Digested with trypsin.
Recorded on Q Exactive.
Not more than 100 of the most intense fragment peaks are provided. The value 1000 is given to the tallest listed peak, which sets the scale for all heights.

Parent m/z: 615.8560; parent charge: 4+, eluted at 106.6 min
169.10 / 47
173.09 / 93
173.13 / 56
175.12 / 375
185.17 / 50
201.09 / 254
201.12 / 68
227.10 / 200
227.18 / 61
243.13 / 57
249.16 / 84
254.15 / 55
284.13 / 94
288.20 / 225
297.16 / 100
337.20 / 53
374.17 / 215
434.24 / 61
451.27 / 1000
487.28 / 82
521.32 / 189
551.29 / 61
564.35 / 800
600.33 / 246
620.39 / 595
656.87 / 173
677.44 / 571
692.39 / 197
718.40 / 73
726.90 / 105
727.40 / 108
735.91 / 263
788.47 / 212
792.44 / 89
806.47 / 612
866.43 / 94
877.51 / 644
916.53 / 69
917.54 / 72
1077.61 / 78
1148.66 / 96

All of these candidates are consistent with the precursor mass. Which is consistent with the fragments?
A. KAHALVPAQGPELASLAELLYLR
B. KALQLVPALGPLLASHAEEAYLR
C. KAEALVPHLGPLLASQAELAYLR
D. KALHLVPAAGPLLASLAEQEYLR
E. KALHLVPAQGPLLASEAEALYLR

Choice A, KAHALVPAQGPELASLAELLYLR.

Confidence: 99%
Peak assignments:
- y3, 451.27
- y4, 564.35
- y7, 877.51
- y6, 806.47
- b6, 620.39
- y5, 677.44
- y1, 175.12
- b15++, 735.91
- int. AE, 201.09
- b12++, 600.33
- y2, 288.20
- b8, 788.47
- int. PE, 227.10
- b14++, 692.39
- b5, 521.32
- b13++, 656.87
- b15-NH3++, 727.40
- b15-H2O++, 726.90
- int. PAQ, 297.16
- y10, 1148.66
- int. AE-CO, 173.09
- b16++, 792.44
- b10++, 487.28
- y9, 1077.61
- b9, 916.53
- int. SL, 201.12
- y3-NH3, 434.24
- int. LL, 227.18
- int. EL, 243.13
- int. SL-CO, 173.13
- b3, 337.20
- int. PA, 169.10